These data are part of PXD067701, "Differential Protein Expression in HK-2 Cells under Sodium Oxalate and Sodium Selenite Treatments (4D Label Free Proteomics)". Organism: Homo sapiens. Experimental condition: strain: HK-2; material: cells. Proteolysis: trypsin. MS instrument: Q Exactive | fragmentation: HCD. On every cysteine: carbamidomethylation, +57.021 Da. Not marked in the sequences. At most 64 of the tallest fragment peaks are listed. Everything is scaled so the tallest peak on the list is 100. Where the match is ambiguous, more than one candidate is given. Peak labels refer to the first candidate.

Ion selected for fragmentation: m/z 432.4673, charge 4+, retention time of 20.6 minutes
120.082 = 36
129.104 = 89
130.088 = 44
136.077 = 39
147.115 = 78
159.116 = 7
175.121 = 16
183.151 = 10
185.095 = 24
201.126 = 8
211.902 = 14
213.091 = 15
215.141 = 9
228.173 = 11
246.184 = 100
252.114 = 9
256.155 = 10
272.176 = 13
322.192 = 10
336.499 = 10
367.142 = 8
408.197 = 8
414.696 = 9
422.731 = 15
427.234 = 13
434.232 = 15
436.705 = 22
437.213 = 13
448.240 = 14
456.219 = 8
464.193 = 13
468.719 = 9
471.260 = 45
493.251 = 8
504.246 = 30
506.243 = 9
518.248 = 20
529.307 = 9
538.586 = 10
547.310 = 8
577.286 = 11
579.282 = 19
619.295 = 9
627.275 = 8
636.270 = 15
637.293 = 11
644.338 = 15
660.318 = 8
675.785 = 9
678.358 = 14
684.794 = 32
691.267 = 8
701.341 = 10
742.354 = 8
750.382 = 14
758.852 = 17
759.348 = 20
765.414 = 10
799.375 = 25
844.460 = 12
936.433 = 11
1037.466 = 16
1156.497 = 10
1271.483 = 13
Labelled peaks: y_1 = 147.115, y_2 = 246.184, y_4 = 448.240, y_5 = 579.282, y_6 = 742.354, y_7 = 799.375, y_8 = 936.433, y_8^2 = 468.719, y_9 = 1037.466, y_13^2 = 701.341, y_14^2 = 758.852, y_14^3 = 506.243, y_15^3 = 538.586, b_6 = 577.286, b_10^2 = 493.251, b_13^3 = 456.219, y_1-H2O = 129.104, y_1-NH3 = 130.088, y_2-H2O = 228.173, a_2 = 183.151, int. GGH = 252.114, int. DGGH = 367.142, int. PDGGH = 464.193, imm(Y) = 136.077, y_14^2+i = 759.348
Best match: LPDGGHLTHGYMSDVK
Confidence in the match: 99%
Other candidates: none found
Elemental formula: C75H115N21O24S | Calculated monoisotopic mass: 1725.8145 Da | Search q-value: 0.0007 | Protein: Serine hydroxymethyltransferase, mitochondrial (SHMT2, P34897) | Residues: 166-181 | Species: Homo sapiens | Precursor neutral mass: 1725.840 Da | Residues the ladder does not order: G4-H6